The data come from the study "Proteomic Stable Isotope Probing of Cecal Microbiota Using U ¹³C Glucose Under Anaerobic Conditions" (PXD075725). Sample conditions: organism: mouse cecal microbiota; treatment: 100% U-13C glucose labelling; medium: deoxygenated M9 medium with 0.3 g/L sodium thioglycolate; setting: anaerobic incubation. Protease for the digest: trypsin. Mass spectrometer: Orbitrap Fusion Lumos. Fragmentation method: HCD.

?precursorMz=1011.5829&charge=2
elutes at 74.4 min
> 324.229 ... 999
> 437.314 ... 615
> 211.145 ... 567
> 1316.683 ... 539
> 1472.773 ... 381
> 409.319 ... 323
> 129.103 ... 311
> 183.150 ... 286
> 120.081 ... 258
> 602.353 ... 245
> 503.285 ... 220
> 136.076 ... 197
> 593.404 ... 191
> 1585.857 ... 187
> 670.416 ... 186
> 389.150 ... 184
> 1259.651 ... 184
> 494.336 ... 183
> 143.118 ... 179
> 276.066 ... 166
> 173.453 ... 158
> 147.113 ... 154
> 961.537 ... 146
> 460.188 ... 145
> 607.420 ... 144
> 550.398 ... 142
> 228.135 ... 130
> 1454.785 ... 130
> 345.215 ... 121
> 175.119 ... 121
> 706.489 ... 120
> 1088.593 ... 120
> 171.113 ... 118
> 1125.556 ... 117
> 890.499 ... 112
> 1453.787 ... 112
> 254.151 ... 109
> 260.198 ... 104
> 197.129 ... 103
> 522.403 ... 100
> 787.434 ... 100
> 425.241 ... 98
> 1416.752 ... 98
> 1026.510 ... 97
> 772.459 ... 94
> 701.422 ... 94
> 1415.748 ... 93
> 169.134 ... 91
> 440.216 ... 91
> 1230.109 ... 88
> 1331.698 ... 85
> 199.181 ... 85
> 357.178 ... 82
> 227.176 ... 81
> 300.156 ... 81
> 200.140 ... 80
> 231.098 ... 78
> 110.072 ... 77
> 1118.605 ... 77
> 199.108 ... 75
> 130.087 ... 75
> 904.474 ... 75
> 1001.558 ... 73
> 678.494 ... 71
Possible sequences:
#1 IPLILGVGGNSTQAVVNELK (prob. 99%)
Modified residues: none
Formula: C90H156N24O28
Precursor error: -0.4 ppm
Neutral mass: 2021.151 Da
Order not fixed by the main ion series: I1-P2, G8-N10, T12-Q13, N17-E18
Assigned peaks: b3 (324.229); b4 (437.314); b2 (211.145); y13 (1316.683); y15 (1472.773); a4 (409.319); y1-H2O (129.103); a2 (183.150); y5 (602.353); y4 (503.285); int(PLILGV) (593.404); y16 (1585.857); int(PLILG) (494.336); int(LG-CO) (143.118); y1 (147.113); b6 (607.420); b5 (550.398); b7 (706.489); y10 (1088.593); int(LG) (171.113); y2 (260.198); a5 (522.403); y14 isotope (1416.752); y7 (772.459); y6 (701.422); y14 (1415.748); int(LI-CO) (199.181); int(NEL) (357.178); int(LI) (227.176); y1-NH3 (130.087); y9 (1001.558); a7 (678.494)